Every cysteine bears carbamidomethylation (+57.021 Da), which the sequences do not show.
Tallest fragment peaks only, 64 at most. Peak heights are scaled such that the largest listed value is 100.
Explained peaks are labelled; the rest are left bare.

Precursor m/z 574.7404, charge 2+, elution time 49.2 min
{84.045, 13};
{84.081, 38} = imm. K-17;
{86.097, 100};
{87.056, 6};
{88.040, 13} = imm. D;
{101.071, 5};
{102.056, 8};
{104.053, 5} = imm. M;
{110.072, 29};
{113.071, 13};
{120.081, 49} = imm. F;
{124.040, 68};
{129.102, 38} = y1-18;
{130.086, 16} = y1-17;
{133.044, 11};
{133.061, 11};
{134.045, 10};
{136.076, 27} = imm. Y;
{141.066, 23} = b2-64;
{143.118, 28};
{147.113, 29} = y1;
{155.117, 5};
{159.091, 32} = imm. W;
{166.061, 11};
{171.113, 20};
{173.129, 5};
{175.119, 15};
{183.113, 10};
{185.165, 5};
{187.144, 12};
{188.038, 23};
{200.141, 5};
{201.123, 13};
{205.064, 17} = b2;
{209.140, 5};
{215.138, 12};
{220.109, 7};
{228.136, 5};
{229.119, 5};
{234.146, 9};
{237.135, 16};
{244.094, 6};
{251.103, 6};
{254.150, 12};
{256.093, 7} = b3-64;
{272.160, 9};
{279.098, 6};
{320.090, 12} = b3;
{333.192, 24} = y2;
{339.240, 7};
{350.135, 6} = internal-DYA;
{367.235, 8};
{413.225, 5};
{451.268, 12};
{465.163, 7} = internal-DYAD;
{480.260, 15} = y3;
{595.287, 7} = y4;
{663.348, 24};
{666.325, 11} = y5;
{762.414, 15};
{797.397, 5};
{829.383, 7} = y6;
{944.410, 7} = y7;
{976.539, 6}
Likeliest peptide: GM(ox)DYADFWK (confident, 99%)
Molecular formula: C53H69N11O16S
Monoisotopic mass: 1147.4644 Da
Bonds covered: 7 of 8
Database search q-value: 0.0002
Protein: Uncharacterized protein (RRG08_050156, A0AAE1ADZ3)
Observed mass: 1147.466 Da
Probably co-isolated: AVTIVPDLYR, 2+, precursor 573.83. Ions: 171.113 [b2], 175.119 [y1], 272.160 [b3], 451.268 [y3], 663.348 [y5], 762.414 [y6], 976.539 [y8]

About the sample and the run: Sample from Elysia crispata. Conditions of this sample: material: mucus; time: adult. Digestion protease: trypsin. How were the spectra acquired? On Q Exactive, using HCD.